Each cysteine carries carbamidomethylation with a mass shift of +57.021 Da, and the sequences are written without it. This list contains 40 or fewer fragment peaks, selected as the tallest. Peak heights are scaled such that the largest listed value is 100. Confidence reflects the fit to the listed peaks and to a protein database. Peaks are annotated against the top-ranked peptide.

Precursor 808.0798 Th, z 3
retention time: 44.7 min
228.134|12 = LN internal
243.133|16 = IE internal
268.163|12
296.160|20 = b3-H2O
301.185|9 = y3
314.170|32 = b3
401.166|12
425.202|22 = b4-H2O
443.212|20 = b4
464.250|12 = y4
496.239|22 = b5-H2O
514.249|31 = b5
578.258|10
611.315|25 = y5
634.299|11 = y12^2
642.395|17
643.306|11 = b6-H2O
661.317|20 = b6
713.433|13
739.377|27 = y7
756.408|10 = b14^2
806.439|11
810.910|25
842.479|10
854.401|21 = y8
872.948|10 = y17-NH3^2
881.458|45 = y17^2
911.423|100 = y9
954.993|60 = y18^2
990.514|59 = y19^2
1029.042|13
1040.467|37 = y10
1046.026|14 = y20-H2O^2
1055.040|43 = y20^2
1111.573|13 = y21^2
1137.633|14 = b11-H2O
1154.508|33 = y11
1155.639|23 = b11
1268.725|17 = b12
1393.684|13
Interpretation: EAIEAFGKPLVLNEGDGAFYGPK
Confidence: high
PTMs: none | Elemental formula: C112H168N26O34 | Explained intensity: 85% | Bonds covered: 14 of 22 | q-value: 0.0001 | Neutral mass: 2421.218 Da | Residues whose order the peaks leave open: E1-A2, G7-V11, G17-A18, G21-K23

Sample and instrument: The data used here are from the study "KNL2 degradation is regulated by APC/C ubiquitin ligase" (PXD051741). Sampled organism(s): Arabidopsis thaliana. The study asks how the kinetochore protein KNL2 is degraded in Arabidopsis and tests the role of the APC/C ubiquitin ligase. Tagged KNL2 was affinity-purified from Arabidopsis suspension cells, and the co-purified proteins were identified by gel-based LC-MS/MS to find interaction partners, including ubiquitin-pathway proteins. Sample details: extract: IgG bead affinity purification, in-gel tryptic digest. enzyme=trypsin. Instrument used: maXis.